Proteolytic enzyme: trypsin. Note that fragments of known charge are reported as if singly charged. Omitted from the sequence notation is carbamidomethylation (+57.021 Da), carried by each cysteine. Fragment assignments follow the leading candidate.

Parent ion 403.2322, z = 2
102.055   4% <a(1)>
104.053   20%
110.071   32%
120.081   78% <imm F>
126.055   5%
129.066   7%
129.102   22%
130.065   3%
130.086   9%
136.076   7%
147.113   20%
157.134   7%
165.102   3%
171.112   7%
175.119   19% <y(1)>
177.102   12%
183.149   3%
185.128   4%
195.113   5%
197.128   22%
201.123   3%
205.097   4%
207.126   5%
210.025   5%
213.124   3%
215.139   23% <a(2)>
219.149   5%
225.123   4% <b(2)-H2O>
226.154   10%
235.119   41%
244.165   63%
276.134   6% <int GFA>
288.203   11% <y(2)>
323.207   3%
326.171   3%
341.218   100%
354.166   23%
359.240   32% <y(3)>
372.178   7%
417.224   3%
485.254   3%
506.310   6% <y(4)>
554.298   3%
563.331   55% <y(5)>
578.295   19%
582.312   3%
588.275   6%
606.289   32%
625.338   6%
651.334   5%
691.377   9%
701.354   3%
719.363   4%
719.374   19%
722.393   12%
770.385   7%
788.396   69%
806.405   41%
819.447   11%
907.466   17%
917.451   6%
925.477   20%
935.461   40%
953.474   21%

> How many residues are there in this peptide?
7 amino acid residues.

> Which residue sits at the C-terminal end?
Arginine, written R.

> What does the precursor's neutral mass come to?
804.450 Da, which is the difference m/z − 1.00728 multiplied by 2.

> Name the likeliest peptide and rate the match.
EIGFAIR - 98%

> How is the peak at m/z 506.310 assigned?
m/z 506.310 corresponds to y(4), i.e. the last 4 residues (FAIR), charge 1+.

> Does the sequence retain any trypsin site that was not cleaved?
No missed cleavages.

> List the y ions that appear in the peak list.
y1, y2, y3, y4 and y5.